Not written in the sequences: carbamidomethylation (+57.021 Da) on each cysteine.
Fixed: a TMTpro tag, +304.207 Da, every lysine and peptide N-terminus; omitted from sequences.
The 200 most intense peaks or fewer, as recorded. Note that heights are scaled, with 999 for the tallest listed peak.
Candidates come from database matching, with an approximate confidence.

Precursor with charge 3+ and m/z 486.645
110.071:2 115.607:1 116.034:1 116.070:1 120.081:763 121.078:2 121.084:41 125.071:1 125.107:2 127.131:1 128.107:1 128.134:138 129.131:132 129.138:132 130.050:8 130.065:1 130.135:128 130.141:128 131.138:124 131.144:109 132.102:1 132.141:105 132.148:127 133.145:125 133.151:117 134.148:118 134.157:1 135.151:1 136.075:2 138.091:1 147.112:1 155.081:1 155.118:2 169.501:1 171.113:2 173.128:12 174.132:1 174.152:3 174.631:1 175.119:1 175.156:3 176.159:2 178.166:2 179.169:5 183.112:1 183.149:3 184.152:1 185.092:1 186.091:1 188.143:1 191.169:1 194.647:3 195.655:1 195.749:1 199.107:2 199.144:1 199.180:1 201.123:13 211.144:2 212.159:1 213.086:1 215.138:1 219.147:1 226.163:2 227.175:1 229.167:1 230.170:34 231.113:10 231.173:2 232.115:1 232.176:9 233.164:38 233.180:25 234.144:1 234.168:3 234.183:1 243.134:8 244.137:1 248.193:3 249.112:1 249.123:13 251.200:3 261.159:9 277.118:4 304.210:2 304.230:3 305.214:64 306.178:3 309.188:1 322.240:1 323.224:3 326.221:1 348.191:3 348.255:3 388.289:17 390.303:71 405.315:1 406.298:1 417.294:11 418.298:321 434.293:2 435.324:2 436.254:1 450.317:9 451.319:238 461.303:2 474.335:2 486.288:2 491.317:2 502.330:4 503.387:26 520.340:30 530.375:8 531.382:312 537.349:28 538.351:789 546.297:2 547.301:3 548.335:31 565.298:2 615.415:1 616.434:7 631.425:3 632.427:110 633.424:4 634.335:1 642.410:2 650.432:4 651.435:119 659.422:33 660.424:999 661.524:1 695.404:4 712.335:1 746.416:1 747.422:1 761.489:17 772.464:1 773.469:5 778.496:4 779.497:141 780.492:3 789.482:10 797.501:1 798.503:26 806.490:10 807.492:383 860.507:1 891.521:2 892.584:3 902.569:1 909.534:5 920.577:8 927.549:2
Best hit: LIEFLSK [70%]; or ILEFLSK [30%]
Measured neutral mass: 1456.913 Da
Explained peaks (best match):
b3 660.42
y2 538.35
imm. F 120.08
b4 807.49
b1 418.30
b2 531.38
y1 451.32
a4 779.50
tag reporter 128.13
tag reporter 129.13
tag reporter 129.14
tag reporter 130.14
tag reporter 130.14
tag reporter 132.15
tag reporter 133.15
tag reporter 131.14
y3 651.44
tag reporter 134.15
tag reporter 133.15
a3 632.43
tag reporter 131.14
tag reporter 132.14
a1 390.30
cleaved tag 305.21
imm. F 13C 121.08
internal FL-28 233.16
y2-18 520.34
y4 798.50
a2 503.39
internal EF-28 249.12
internal LS 201.12
internal LS-28 173.13
b4-18 789.48
internal FL 261.16
b5 920.58
internal IE 243.13
y5-18 909.53
internal EF 277.12
y3-18 633.42
internal FL-28 13C 234.17
internal FLS 348.19
y4-18 780.49
a5 892.58
y1-17 434.29
y1^2 226.16
y5 927.55
b3-18 642.41
y3^2 326.22
tag reporter 127.13
internal LS-18 183.11
internal IE-28 215.14
tag reporter 134.16
tag reporter 135.15
b5-18 902.57
internal LS-28 13C 174.13
internal IE 13C 244.14

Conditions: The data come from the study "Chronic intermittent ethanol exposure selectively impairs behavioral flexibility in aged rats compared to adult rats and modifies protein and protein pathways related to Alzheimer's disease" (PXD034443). The sample originates from Rattus norvegicus. Conditions of this sample: material: hippocampus; time: aged (70 weeks old at start); tmt mix: ethanol gavage and water gavage rats; fraction: 21. The digestion used trypsin. The measurements were made on Q Exactive HF.